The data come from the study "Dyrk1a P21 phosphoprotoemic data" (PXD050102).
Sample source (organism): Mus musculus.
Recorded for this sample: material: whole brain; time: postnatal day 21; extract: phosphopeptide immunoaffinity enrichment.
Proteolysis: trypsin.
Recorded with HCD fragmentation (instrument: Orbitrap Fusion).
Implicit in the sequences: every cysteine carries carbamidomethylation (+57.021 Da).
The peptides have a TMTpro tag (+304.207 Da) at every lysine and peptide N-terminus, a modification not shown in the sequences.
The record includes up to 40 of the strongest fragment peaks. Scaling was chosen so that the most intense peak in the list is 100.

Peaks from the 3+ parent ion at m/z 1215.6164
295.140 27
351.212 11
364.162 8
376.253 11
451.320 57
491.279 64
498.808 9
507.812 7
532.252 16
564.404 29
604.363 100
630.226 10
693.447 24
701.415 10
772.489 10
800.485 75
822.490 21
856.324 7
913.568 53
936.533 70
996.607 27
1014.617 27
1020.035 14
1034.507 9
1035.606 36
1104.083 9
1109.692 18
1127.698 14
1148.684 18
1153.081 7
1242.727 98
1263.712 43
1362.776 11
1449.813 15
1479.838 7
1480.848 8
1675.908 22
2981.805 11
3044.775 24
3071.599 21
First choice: ADLPVITIDPAS(ph)PQS(ph)PESVDLVNEELK
Reliability: near certain
Alternative assignments: none
Monoisotopic mass: 3643.8172 Da
Precursor mass error: +2.8 ppm
Bonds covered: 21 of 26
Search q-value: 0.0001
From protein: Sodium/hydrogen exchanger 1 (Slc9a1, Q61165)
Residues: 716-742
Taxon: Mus musculus
What each peak is:
604.363  b3
1242.727  b9
800.485  b5
936.533  y5
491.279  b2
451.320  y1
913.568  b6
1263.712  y8
1035.606  y6
564.404  y2
996.607  b7-H2O
1014.617  b7
693.447  y3
1675.908  y12
822.490  y4
1109.692  b8-H2O
1148.684  y7
1449.813  y10
1127.698  b8
1362.776  y9
376.253  b1
772.489  a5
701.415  b4
1034.507  y15²⁺
1480.848  b12-H3PO4 M+1
1479.838  b12-H3PO4